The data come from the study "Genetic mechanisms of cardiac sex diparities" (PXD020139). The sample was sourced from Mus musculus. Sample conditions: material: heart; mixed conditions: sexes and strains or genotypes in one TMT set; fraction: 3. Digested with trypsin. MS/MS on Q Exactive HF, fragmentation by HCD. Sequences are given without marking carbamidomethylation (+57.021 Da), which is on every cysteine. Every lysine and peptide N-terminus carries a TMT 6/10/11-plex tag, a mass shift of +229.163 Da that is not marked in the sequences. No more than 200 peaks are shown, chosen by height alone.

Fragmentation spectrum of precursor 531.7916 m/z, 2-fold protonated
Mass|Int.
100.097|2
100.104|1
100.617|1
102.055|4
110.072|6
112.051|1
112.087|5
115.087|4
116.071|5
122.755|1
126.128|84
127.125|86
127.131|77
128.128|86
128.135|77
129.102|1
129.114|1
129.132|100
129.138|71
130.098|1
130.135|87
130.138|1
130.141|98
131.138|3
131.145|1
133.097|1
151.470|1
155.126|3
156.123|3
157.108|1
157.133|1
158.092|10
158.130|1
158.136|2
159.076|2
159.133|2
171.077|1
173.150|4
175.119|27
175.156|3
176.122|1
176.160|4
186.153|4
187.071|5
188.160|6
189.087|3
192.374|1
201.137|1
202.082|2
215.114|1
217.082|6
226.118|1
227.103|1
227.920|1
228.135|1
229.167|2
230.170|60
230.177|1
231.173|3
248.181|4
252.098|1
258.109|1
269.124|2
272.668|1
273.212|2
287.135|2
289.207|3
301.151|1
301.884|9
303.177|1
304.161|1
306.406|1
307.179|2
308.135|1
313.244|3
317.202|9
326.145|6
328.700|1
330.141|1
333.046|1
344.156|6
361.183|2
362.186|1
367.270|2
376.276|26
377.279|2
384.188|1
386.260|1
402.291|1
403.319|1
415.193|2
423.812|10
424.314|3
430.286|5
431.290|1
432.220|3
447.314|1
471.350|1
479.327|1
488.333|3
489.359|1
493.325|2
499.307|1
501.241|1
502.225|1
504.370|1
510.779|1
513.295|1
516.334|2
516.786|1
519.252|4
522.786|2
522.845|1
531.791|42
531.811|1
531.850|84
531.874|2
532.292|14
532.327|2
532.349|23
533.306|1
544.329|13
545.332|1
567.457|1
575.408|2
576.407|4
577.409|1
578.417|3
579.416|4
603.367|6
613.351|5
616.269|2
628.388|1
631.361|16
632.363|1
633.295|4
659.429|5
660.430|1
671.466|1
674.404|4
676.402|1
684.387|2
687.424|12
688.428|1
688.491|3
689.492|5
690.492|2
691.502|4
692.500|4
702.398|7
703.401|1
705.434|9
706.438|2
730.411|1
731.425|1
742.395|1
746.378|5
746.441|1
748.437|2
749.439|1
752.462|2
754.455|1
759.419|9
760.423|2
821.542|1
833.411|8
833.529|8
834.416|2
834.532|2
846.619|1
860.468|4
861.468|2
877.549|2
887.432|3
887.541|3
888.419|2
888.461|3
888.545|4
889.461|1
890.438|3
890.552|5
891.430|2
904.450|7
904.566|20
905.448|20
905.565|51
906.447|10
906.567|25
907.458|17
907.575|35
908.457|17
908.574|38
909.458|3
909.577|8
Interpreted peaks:
y1 +R: 175.119
y2 +E: 304.161
y3 +G: 361.183
y4 +A: 432.220
y5 +S: 519.252
y6 +N: 633.295
y7 +L: 746.378
b1 +S: 317.202
b2 +L: 430.286
b3 +N: 544.329
b4 +S: 631.361
b5 +A: 702.398
b6 +G: 759.419
b7 +E: 888.461
y1-H2O: 157.108
y1-NH3: 158.092
y2-NH3: 287.135
y3-NH3: 344.156
y4-NH3: 415.193
y5-H2O: 501.241
y5-NH3: 502.225
y6-NH3: 616.269
b4-H2O: 613.351
b5-H2O: 684.387
b6-NH3: 742.395
a1: 289.207
a2: 402.291
a3: 516.334
a4: 603.367
a5: 674.404
a6: 731.425
a7: 860.468
parent-H2O^2: 522.786
parent^2: 531.791
internal-AGE: 258.109
internal-NSAG: 330.141
E immonium: 102.055
R-NH3 immonium: 112.087
R immonium: 129.114
tag ion: 230.170
tag reporter: 126.128
tag reporter: 127.125
tag reporter: 127.131
tag reporter: 128.128
tag reporter: 128.135
tag reporter: 129.132
tag reporter: 129.138
tag reporter: 130.135
tag reporter: 130.138
tag reporter: 130.141
tag reporter: 131.138
tag reporter: 131.145
y1 iso1: 176.122
tag ion iso1: 231.173
b2 iso1: 431.290
b3 iso1: 545.332
b4 iso1: 632.363
b5 iso1: 703.401
b6 iso1: 760.423
a7 iso1: 861.468
b7 iso1: 889.461
Peptide call: SLNSAGER (0.99)
PTMs: only the fixed ones | Precursor mass error: +1.7 ppm | Intensity explained: 61% | Bonds covered: 7 of 7 | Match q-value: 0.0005 | Source protein: Laminin subunit beta-2 (Lamb2, Q61292) | Protein positions: 1653-1660 | Precursor neutral mass: 1061.569 Da | Residues whose order the peaks leave open: none